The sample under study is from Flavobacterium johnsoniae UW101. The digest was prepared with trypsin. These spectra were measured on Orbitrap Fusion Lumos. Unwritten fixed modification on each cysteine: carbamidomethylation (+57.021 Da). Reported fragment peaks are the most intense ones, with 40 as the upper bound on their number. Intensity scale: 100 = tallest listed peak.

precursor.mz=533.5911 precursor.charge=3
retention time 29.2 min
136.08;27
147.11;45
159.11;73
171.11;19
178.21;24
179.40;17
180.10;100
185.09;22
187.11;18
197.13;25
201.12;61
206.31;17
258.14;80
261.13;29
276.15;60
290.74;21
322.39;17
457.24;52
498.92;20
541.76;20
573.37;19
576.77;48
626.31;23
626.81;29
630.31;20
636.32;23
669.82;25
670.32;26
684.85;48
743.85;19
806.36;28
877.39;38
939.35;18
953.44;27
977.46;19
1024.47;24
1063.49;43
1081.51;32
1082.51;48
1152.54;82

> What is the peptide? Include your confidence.
  IM[Oxidation]SVAGAYWRGDEK 99%

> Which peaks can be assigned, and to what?
147.11 y1; 276.15 y2; 953.44 y7; 1024.47 y8; 1081.51 y9; 1152.54 y10; 576.77 y10 2+; 626.31 y11 2+; 669.82 y12 2+; 261.13 b2; 258.14 y2-H2O; 1063.49 y9-H2O; 197.13 b2-CH4SO; 159.11 int(SV-CO); 171.11 int(VA); 187.11 int(SV); 136.08 imm Y; 626.81 y11 2+ iso1; 670.32 y12 2+ iso1

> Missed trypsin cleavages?
Missed sites: 1, after R10.

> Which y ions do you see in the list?
y1, y2, y7, y8, y9, y10, y11 and y12.